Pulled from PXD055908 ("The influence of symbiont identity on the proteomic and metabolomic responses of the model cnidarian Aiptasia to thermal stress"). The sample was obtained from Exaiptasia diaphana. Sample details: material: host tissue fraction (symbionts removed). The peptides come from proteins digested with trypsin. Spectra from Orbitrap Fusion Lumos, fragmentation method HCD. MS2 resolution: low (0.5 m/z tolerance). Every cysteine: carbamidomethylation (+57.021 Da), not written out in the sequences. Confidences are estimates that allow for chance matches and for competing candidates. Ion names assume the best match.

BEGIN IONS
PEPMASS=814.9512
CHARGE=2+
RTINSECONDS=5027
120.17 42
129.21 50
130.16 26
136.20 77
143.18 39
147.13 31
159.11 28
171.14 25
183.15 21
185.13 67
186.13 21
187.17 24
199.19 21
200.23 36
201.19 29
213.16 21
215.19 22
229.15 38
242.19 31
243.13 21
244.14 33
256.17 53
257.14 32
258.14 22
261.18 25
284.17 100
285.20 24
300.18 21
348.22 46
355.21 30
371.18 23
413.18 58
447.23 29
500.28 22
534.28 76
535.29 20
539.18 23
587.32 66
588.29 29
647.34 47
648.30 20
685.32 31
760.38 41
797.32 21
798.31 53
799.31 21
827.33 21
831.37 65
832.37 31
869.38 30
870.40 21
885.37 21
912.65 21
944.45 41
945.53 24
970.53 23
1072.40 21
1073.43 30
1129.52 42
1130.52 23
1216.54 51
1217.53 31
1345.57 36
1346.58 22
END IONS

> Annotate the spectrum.
147.13 is y1 +K, 261.18 is y2 +N, 348.22 is y3 +S, 447.23 is y4 +V, 534.28 is y5 +S, 647.34 is y6 +L, 760.38 is y7 +L, 831.37 is y8 +A, 944.45 is y9 +L, 1072.40 is y10 +Q, 1129.52 is y11 +G, 1216.54 is y12 +S, 1345.57 is y13 +E, 185.13 is b2 +(+42.01)-AA, 284.17 is b3 +V, 413.18 is b4 +E, 500.28 is b5 +S, 685.32 is b7 +GQ, 798.31 is b8 +L, 869.38 is b9 +A, 539.18 is b6-H2O, 256.17 is a3, 535.29 is y5 M+1, 648.30 is y6 M+1, 799.31 is b8 M+1, 832.37 is y8 M+1, 870.40 is b9 M+1, 945.53 is y9 M+1, 1130.52 is y11 M+1, 1217.53 is y12 M+1, 1346.58 is y13 M+1

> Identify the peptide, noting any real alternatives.
- (+42.01)-AAVESGQLALLSVSNK 99%

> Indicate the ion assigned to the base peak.
Identity of m/z 284.17: b3 - the first 3 residues (AAV), charge 1+.